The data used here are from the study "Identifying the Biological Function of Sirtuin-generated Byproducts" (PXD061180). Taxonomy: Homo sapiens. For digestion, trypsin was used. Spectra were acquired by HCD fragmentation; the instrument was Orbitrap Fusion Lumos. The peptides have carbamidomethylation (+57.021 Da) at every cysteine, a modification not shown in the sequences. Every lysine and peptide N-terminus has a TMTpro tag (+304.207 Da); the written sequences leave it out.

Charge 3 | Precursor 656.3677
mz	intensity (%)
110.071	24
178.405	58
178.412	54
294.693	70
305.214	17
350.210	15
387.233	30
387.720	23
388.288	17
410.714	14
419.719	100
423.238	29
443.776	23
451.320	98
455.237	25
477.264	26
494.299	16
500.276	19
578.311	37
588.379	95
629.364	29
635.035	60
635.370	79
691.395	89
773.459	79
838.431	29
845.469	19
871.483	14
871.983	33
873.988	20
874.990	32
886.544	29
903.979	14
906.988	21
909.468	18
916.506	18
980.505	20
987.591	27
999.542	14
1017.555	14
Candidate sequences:
1. GDTLM[+15.9949]AATLGQHK: 0.99
Intensity explained: 64% | Backbone bonds with an ion: 10 of 12 | From protein: N-acetylgalactosamine-6-sulfatase (GALNS, P34059) | Taxon: Homo sapiens
Annotation: 110.07: H immonium, 294.69: y(2)^2+, 305.21: whole tag, 350.21: y(3)-NH3^2+, 387.23: y(4)^2+, 443.78: y(5)^2+, 451.32: y(1), 477.26: b(2), 494.30: y(6)^2+, 578.31: b(3), 588.38: y(2), 635.04: precursor-CH4SO^3+, 635.37: precursor-CH4SO^3+ M+1, 691.40: b(4), 773.46: y(4), 838.43: b(5), 845.47: b(6)-CH4SO, 886.54: y(5), 909.47: b(6), 916.51: b(7)-CH4SO, 980.51: b(7), 987.59: y(6), 1017.56: b(8)-CH4SO